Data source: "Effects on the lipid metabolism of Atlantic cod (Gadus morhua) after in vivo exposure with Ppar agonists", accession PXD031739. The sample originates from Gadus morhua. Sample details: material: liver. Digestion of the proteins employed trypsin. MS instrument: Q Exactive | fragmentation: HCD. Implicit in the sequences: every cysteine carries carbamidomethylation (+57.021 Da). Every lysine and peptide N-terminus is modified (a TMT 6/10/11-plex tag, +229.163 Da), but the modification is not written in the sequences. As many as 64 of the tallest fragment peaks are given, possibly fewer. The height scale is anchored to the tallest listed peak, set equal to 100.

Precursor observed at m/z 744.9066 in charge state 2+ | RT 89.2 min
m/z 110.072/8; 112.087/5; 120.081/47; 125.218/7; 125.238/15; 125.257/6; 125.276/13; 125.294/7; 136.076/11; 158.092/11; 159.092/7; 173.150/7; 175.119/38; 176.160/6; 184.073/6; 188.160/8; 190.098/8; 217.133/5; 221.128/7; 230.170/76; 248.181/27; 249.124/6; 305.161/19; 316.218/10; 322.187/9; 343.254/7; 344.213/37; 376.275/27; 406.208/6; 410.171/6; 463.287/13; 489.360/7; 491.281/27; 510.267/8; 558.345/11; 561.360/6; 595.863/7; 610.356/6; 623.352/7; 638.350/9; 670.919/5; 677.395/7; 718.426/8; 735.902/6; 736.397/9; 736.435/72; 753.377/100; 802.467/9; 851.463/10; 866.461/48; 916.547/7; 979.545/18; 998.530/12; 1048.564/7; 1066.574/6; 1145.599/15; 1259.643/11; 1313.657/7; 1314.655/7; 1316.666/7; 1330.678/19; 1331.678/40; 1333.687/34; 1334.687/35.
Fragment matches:
mz,ion
175.12,y1 +R
322.19,y2 +F
510.27,y4 +ST
623.35,y5 +L
736.44,y6 +L
851.46,y7 +D
998.53,y8 +F
1145.60,y9 +F
344.21,b1 +N
491.28,b2 +F
638.35,b3 +F
753.38,b4 +D
866.46,b5 +L
979.55,b6 +L
1066.57,b7 +S
158.09,y1-NH3
305.16,y2-NH3
406.21,y3-NH3
718.43,y6-H2O
1048.56,b7-H2O
316.22,a1
463.29,a2
610.36,a3
735.90,parent-H2O^2
736.40,parent-NH3^2
221.13,int(TF-CO)
249.12,int(TF)
410.17,int(FFD)
112.09,imm. R-NH3
120.08,imm. F
230.17,whole tag
Putative IDs:
  NFFDLLSTFR (secure, 99%)
Calculated mass: 1487.7976 Da
Backbone bonds with an ion: 9 of 9
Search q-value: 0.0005